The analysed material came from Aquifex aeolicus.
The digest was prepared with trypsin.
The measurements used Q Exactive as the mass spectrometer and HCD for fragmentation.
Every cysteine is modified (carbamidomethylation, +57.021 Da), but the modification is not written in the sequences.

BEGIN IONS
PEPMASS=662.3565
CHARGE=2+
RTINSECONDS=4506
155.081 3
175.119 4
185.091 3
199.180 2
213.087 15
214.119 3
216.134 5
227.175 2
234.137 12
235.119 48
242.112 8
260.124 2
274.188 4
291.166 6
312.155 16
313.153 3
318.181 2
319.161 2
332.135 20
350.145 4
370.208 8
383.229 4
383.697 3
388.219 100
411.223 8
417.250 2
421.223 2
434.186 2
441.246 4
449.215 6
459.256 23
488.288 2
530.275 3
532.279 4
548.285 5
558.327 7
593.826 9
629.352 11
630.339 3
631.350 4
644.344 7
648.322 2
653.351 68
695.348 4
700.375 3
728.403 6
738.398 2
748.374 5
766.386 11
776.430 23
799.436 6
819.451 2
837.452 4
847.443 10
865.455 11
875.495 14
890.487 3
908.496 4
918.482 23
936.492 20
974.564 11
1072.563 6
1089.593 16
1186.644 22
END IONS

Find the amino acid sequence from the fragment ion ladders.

The precursor has m/z 662.3565 and charge 2+, which gives a neutral mass of 1322.698 Da.

y series, read from the C-terminus, starting from water plus a proton (19.018):
y 291.166: +272.148 = a gap that this step does not resolve
y 388.219: +97.053 = P
y 459.256: +71.037 = A
y 558.327: +99.071 = V
y 776.430: +218.103 = maybe A + F; order not shown
y 875.495: +99.065 = V
y 974.564: +99.069 = V
y 1089.593: +115.029 = D
y 1186.644: +97.051 = P
Beyond the last y ion, up to the whole peptide (MH+): 137.06 = H

b ions read from the N-terminal end; the starting point is a proton (1.007):
b2 235.119: +234.112 = maybe A + Y, or F + S, or H + P; order not shown
b3 350.145: +115.026 = D
b4 449.215: +99.070 = V
b5 548.285: +99.070 = V
b6 695.348: +147.063 = F
b7 766.386: +71.038 = A
b8 865.455: +99.069 = V
b9 936.492: +71.037 = A

Reading, N- to C-terminus: HPDVVFAVAP<272.148> (unresolved stretches are given as masses).

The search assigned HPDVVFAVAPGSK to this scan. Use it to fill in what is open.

GSK weighs 272.148, for the gap of 272.148.
Peptide mass: 1322.698 Da (calculated).

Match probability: 0.99
Fragment ions: y4 = 388.219 | p-H2O++ = 653.351 | b2 = 235.119 | y8 = 776.430 | b9-H2O = 918.482 | y5 = 459.256 | y12 = 1186.644 | b9 = 936.492 | b3-H2O = 332.135 | internal PDV = 312.155 | y11 = 1089.593 | internal PD = 213.087 | y9 = 875.495 | b7 = 766.386 | b8 = 865.455 | y10 = 974.564 | b8-H2O = 847.443 | y12++ = 593.826 | internal PGS = 242.112 | y4-H2O = 370.208 | internal PDVV = 411.223 | y6 = 558.327 | b11-H2O = 1072.563 | y3 = 291.166 | b4 = 449.215 | b7-H2O = 748.374 | y2-H2O = 216.134 | b5 = 548.285 | b6 = 695.348 | a9 = 908.496 | b3 = 350.145 | y5-H2O = 441.246 | internal PG = 155.081 | b5-H2O = 530.275 | b7++ = 383.697 | internal PD-CO = 185.091 | internal VVFA = 417.250 | internal VFA = 318.181